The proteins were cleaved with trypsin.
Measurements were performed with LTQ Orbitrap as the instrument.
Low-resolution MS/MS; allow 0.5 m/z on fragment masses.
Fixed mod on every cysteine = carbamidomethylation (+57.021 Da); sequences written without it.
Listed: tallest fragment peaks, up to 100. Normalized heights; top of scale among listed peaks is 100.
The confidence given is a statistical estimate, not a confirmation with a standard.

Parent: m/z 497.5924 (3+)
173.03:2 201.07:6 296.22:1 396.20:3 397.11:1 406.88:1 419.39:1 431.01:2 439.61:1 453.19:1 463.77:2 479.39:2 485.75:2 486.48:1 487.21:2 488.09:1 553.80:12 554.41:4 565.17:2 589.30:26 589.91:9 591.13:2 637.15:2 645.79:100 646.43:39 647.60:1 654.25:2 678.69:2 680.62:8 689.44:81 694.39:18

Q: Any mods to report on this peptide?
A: Modifications to report: none.

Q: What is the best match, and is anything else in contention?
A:
#1 ISLADLSHFSNMR [high]

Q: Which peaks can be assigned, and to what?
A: 645.79 is y11²⁺, 689.44 is y12²⁺, 589.30 is y10²⁺, 553.80 is y9²⁺, 201.07 is b2, 396.20 is y6²⁺, 654.25 is y5, 173.03 is a2, 487.21 is y8-H2O²⁺

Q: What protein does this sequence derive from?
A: glutathione transferase (Os01g0369700, A0A0P0V353), residues 179 to 191 (not unique: other genes encoding it, 2).

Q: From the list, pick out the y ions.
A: y5, y6, y9, y10, y11 and y12.

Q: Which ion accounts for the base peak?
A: The signal at m/z 645.79 corresponds to y11²⁺, namely the last 11 residues (LADLSHFSNMR), charge 2+.